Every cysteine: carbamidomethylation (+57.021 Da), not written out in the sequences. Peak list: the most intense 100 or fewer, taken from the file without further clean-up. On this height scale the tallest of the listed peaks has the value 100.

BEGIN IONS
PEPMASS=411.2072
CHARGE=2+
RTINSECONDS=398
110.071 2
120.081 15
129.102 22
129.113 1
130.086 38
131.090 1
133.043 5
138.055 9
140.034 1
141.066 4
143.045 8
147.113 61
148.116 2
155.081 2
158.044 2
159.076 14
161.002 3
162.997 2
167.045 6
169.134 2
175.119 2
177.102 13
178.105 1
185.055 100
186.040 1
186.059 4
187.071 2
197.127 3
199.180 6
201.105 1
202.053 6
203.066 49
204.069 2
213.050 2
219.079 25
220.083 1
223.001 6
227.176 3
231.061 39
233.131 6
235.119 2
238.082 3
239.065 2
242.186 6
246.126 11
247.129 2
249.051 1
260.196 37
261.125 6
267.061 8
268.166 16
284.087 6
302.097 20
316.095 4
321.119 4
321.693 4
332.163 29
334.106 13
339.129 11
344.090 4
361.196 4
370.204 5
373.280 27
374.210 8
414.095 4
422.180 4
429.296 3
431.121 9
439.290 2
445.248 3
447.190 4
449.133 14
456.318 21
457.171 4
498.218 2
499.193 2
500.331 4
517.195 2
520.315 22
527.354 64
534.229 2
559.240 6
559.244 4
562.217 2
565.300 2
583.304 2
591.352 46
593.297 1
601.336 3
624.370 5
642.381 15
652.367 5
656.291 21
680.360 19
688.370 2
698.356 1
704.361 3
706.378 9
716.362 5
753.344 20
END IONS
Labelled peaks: 129.10 y1-H2O; 130.09 y1-NH3; 131.09 y1-NH3 13C; 147.11 y1; 148.12 y1 13C; 203.07 a2; 204.07 a2 13C; 213.05 b2-H2O; 231.06 b2; 242.19 y2-H2O; 260.20 y2; 284.09 b3-H2O; 302.10 b3; 332.16 AM[Oxidation]L internal; 334.11 DAM[Oxidation] internal; 373.28 y3; 374.21 M[Oxidation]LL internal; 431.12 b4-H2O; 445.25 AM[Oxidation]LL internal; 447.19 DAM[Oxidation]L internal; 449.13 b4; 456.32 y4-CH4SO; 498.22 b5-CH4SO; 520.32 y4; 527.35 y5-CH4SO; 562.22 b5; 591.35 y5; 642.38 y6-CH4SO; 688.37 y6-H2O; 706.38 y6
Candidate: DDAM[Oxidation]LLK (99%)
Mods: oxidation on M4
Elemental formula: C34H60N8O13S
Calculated monoisotopic mass: 820.4001 Da
Mass error: -0.3 ppm
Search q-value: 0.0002
Order not fixed by the main ion series: none

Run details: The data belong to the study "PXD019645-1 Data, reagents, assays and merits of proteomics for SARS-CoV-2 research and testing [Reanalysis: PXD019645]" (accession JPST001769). Protease: trypsin. The instrument in this experiment was Orbitrap Fusion Lumos.